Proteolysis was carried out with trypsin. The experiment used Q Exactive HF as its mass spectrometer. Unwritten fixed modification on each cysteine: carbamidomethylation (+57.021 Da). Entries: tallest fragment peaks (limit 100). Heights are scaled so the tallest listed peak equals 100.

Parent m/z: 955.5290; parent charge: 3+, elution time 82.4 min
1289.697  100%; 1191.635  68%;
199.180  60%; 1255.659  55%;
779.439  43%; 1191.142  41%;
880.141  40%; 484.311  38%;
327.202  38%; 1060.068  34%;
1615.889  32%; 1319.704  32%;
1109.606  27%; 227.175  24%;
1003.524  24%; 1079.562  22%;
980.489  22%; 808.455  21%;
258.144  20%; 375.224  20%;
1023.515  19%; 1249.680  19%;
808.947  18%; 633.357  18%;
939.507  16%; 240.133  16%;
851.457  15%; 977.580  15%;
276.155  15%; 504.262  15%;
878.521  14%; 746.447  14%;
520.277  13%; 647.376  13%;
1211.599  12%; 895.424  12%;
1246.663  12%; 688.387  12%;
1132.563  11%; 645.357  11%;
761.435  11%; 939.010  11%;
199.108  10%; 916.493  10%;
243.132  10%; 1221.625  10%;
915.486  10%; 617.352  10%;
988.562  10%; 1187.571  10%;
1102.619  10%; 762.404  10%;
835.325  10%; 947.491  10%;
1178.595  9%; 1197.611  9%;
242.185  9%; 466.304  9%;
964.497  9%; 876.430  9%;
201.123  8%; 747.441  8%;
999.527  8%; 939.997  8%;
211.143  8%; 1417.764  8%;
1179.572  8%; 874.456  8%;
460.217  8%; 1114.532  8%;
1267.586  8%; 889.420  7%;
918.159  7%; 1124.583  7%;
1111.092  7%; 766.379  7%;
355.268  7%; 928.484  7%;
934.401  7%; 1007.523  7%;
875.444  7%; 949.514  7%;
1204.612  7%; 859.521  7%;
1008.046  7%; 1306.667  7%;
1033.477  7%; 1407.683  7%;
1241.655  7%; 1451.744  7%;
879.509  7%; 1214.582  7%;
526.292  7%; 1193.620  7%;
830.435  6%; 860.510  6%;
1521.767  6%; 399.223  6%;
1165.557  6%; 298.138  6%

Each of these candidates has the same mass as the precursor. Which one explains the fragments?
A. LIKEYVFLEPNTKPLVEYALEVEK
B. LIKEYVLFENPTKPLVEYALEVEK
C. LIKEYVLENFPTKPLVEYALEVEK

Final answer: C, LIKEYVLENFPTKPLVEYALEVEK.

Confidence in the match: firm, 99%
Assignments:
1289.697 y11
1191.635 y20^2 isotope
199.180 a2
1255.659 y21^2
779.439 b13-18^2
1191.142 y20^2
880.141 y22^3
484.311 b4
327.202 internal-PTK
1060.068 y18^2
1615.889 y14
1319.704 y22^2
1109.606 y19^2
227.175 b2
1003.524 y17^2
1079.562 y9
980.489 y8
808.455 y14^2
258.144 y2-18
375.224 y3
1249.680 b10
939.507 y16^2 isotope
851.457 y7
276.155 y2
504.262 y4
746.447 b6
520.277 internal-KEYV
647.376 b5
1246.663 y21-18^2
688.387 y6
645.357 y11^2
939.010 y16^2
199.108 internal-PT
243.132 internal-LE
617.352 y5
988.562 b8
1102.619 b9
242.185 internal-IK
466.304 b4-18
211.143 internal-PL
460.217 internal-NFPT
355.268 b3
949.514 p-18^3
859.521 b7